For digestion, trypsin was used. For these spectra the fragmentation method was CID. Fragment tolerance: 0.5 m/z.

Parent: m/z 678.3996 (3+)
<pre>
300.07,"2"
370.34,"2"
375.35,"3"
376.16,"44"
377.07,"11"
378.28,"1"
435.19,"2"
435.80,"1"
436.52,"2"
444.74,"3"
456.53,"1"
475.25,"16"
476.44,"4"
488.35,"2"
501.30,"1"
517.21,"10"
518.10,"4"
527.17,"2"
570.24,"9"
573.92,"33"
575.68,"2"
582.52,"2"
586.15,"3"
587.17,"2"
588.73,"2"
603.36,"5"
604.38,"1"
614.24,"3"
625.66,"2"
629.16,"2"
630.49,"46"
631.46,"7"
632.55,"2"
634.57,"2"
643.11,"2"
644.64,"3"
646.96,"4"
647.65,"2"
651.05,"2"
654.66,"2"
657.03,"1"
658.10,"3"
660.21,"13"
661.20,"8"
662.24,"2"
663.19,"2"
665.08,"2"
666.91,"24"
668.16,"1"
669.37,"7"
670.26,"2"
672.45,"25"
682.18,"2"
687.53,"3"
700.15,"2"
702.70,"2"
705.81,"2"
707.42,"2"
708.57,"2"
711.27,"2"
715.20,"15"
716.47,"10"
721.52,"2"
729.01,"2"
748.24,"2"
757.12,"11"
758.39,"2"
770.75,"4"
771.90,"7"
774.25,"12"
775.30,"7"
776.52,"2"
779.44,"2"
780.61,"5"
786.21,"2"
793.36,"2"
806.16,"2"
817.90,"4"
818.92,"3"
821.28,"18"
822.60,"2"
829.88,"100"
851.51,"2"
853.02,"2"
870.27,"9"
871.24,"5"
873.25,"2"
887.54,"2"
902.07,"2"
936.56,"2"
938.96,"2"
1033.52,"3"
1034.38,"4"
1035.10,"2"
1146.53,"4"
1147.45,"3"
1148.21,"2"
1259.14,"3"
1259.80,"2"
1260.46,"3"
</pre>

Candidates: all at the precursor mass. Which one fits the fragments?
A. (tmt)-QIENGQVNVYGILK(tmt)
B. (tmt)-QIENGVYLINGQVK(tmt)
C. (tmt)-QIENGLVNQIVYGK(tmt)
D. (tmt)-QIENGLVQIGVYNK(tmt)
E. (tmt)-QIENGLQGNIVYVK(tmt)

The answer is B. The matched b and y ions number 6 for A, 15 for B, 6 for C, 6 for D and 6 for E.

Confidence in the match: 99%
Marked peaks: 376.16 y1, 475.25 y2, 603.36 y3, 774.25 y5, 870.27 b6, 1033.52 b7, 517.21 b7^2, 1146.53 b8, 573.92 b8^2, 630.49 b9^2, 829.88 b13^2, 660.21 y4 or y10^2, 672.45 precursor-H2O^3, 377.07 y1 M+1, 476.44 y2 M+1, 604.38 y3 M+1, 775.30 y5 M+1, 871.24 b6 M+1, 1147.45 b8 M+1